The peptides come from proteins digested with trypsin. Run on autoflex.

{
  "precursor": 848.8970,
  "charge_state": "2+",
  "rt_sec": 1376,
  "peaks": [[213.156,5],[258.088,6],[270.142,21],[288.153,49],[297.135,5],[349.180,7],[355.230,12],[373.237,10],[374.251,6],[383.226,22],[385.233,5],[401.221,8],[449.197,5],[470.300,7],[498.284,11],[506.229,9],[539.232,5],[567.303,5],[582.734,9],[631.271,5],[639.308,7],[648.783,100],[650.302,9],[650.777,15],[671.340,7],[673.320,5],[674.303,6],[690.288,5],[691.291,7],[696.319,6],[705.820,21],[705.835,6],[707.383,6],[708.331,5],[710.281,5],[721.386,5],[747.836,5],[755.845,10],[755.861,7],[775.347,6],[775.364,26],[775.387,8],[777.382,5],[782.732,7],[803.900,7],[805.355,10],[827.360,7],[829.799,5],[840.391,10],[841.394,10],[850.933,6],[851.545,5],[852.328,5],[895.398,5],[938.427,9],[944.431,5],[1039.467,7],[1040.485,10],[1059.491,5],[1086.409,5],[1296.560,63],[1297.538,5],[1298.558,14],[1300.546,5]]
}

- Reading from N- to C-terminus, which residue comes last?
  R, that is, arginine.

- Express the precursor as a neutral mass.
  With 1.00728 as the proton mass, (m/z − 1.00728) × 2 = 1695.779 Da.

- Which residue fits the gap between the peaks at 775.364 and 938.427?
  Delta = 163.063; match: tyrosine (Y) (residue mass 163.063).

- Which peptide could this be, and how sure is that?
  #1 SVTLPC[Carbamidomethyl]TYHTSTSSR	99%

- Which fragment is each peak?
  y(11)²⁺ at 648.783, y(11) at 1296.560, b(3) at 288.153, y(7) at 775.364, b(4)-H2O at 383.226, b(3)-H2O at 270.142, b(5) at 498.284, y(13)²⁺ at 755.845, parent-NH3²⁺ at 840.391, y(8) at 938.427, y(9) at 1039.467, y(3) at 349.180, int. PC[Carbamidomethyl] at 258.088, y(12)-H2O²⁺ at 696.319, b(9) at 1059.491

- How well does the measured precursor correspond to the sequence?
  Theoretical m/z 848.9016; mass error -5.4 ppm.

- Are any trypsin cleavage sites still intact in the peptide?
  None.

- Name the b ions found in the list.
  b3, b5 and b9.

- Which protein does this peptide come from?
  Cell surface A33 antigen (GPA33, Q99795), residues 38 to 52.